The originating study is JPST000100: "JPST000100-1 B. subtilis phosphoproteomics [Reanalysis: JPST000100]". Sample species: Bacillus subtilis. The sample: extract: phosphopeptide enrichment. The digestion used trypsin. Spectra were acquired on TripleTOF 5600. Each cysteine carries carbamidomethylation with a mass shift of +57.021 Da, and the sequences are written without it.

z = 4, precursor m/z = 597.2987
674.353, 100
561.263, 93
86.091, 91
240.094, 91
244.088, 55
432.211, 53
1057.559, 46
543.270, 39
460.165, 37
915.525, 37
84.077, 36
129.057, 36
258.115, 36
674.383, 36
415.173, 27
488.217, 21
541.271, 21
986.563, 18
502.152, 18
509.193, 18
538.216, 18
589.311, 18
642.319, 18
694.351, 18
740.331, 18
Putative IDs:
- SEQDIVEDLNSVAAQLIEQER [tentative]
Ion assignments: 460.165: b4, 561.263: y4, 674.353: y5, 1057.559: y9